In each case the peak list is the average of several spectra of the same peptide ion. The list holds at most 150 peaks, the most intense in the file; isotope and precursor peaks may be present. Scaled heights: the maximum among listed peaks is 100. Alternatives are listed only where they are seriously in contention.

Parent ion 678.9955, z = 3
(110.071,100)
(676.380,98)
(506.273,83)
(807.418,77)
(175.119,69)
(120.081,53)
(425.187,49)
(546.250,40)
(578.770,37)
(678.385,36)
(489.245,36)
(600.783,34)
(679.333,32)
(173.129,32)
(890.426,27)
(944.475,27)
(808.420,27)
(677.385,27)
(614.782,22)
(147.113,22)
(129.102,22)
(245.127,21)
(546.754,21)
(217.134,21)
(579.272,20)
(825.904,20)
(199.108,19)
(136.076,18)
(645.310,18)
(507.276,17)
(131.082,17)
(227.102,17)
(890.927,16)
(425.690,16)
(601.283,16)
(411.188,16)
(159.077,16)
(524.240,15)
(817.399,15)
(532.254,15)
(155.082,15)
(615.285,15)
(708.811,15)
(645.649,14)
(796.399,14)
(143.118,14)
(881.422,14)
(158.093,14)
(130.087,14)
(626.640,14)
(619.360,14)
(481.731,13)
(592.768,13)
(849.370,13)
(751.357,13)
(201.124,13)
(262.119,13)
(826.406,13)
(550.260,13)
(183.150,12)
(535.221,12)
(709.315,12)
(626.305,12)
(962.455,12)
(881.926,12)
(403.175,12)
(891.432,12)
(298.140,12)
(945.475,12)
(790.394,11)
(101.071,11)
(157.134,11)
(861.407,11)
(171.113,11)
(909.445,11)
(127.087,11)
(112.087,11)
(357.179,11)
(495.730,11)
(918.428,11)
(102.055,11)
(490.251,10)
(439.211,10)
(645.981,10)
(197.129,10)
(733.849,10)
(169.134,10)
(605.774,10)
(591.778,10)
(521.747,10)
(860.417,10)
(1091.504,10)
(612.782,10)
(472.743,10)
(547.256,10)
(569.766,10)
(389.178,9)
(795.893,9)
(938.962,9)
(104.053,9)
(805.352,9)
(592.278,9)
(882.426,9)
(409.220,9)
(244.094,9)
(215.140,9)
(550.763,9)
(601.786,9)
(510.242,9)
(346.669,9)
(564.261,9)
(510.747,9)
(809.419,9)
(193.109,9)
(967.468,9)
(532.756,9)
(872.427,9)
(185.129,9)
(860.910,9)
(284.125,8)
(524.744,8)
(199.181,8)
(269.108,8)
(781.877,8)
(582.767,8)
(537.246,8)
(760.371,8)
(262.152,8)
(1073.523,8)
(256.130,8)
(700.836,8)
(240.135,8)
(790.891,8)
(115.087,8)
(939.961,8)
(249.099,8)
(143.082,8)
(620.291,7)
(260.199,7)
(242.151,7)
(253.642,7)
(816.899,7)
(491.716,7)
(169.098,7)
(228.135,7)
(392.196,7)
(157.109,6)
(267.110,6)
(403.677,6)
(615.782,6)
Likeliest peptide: TGPEAILELEHMGLPFSR plus a potassium ion in place of a proton (+37.956 Da), site not determined, probability 99%
Peak assignments: {"175.119": "y1 +R", "262.152": "y2 +S", "409.220": "y3 +F", "506.273": "y4 +P", "253.642": "y4 2+", "619.360": "y5 +L", "676.380": "y6 +G", "807.418": "y7 +M", "944.475": "y8 +H", "472.743": "y8 2+", "1073.523": "y9 +E", "733.849": "y12 2+ +LE[+37.9559]L", "790.394": "y13 2+ +I", "825.904": "y14 2+ +A", "890.426": "y15 2+ +E", "938.962": "y16 2+ +P", "626.305": "y16 3+", "967.468": "y17 2+ +G", "645.310": "y17 3+", "159.077": "b2 +TG", "256.130": "b3 +P", "849.370": "b8", "962.455": "b9 +L", "1091.504": "b10 +E", "614.782": "b11 2+ +H", "708.811": "b13 2+ +MG", "157.109": "y1-H2O", "158.093": "y1-NH3", "245.127": "y2-NH3", "392.196": "y3-NH3", "489.245": "y4-NH3", "781.877": "y13-NH3 2+", "816.899": "y14-H2O 2+", "817.399": "y14-NH3 2+", "881.422": "y15-H2O 2+", "605.774": "b11-H2O 2+", "131.082": "a2", "228.135": "a3", "127.087": "int GP-CO", "143.118": "int GL-CO", "155.082": "int GP", "157.134": "int AI-CO", "171.113": "int GL", "185.129": "int AI", "199.108": "int PE-CO", "227.102": "int PE", "249.099": "int EH-H2O", "267.110": "int EH", "269.108": "int HM", "284.125": "int GPE", "298.140": "int PEA", "439.211": "int HMGL", "102.055": "immonium E", "104.053": "immonium M", "110.071": "immonium H", "112.087": "immonium R-NH3", "120.081": "immonium F", "490.251": "y4-NH3 isotope", "507.276": "y4 isotope", "615.285": "b11 2+ isotope", "615.782": "b11 2+ 2nd isotope", "626.640": "y16 3+ isotope", "645.649": "y17 3+ isotope", "645.981": "y17 3+ 2nd isotope", "677.385": "y6 isotope", "709.315": "b13 2+ isotope", "790.891": "y13 2+ isotope", "808.420": "y7 isotope", "809.419": "y7 2nd isotope", "826.406": "y14 2+ isotope", "881.926": "y15-H2O 2+ isotope", "882.426": "y15-H2O 2+ 2nd isotope", "890.927": "y15 2+ isotope", "891.432": "y15 2+ 2nd isotope", "945.475": "y8 isotope"}

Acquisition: Taxonomy: Escherichia coli. For these spectra the fragmentation method was HCD.